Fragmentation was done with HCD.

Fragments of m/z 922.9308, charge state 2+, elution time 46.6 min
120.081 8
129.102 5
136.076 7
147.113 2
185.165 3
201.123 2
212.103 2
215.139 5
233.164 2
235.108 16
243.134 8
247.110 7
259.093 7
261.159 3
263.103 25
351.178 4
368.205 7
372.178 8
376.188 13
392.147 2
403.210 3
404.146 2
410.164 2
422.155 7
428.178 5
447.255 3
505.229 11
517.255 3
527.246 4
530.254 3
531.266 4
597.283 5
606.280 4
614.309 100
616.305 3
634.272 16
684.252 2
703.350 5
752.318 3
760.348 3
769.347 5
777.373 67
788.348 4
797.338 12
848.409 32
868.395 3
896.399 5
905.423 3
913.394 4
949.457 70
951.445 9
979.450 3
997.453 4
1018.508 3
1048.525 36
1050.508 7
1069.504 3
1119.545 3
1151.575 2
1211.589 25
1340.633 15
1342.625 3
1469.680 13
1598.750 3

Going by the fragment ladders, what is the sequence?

Precursor m/z 922.9308 at 2+ works out to 1843.847 Da neutral mass.

y ions, from the C-terminus, starting at water plus a proton (19.018):
y2 247.110: +228.092 = a gap that could be D + L/I, or E + V, or M + P, or N + N
y3 403.210: +156.100 = R
y4 517.255: +114.045 = N
y5 614.309: +97.054 = P
y6 777.373: +163.064 = Y
y7 848.409: +71.036 = A
y8 949.457: +101.048 = T
y9 1048.525: +99.068 = V
y10 1211.589: +163.064 = Y
y11 1340.633: +129.044 = E
y12 1469.680: +129.047 = E
From the final y ion to the full peptide (MH+): 375.17 = a gap of unknown composition

b ladder, starting at 1.007 for a proton, read from the N-terminus:
b2 263.103: +262.096 = a gap that could be D + F, or M + M
b3 376.188: +113.085 = L/I
b4 505.229: +129.041 = E
b5 634.272: +129.043 = E
b6 797.338: +163.066 = Y
b7 896.399: +99.061 = V
b8 997.453: +101.054 = T
b(n) 1598.750: +601.297 = a gap of unknown composition
Step from the final b ion to the whole peptide (MH+ - H2O): 228.09 = a gap that could be D + L/I, or E + V, or M + P, or N + N

These singly charged ions give only part of the sequence: [gap 262.096]LEEYVTAYPNR[gap 228.092]. L = Leu or Ile.

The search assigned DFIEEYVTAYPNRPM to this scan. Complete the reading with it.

DF accounts for the 262.096 gap (calc. 262.095).
PM accounts for the 228.092 gap (calc. 228.093).
The whole peptide comes to 1843.845 Da, against 1843.847 measured.

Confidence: firm, 99%
Fragment matches: immonium F (120.081) | immonium Y (136.076) | internal-VT (201.123) | internal-PN (212.103) | internal-IE-CO (215.139) | internal-FI-CO (233.164) | a2 (235.108) | internal-IE (243.134) | y2 (247.110) | internal-EE (259.093) | internal-FI (261.159) | b2 (263.103) | internal-PNR (368.205) | internal-IEE (372.178) | b3 (376.188) | y3 (403.210) | internal-EEY-H2O (404.146) | internal-EEY (422.155) | b4 (505.229) | y4 (517.255) | internal-YPNR (531.266) | y5-NH3 (597.283) | a5 (606.280) | y5 (614.309) | b5 (634.272) | y6-NH3 (760.348) | y6 (777.373) | b6 (797.338) | y7 (848.409) | b7 (896.399) | y8 (949.457) | b8-H2O (979.450) | b8 (997.453) | y9 (1048.525) | y10 (1211.589) | y11 (1340.633) | y12 (1469.680) | b13 (1598.750)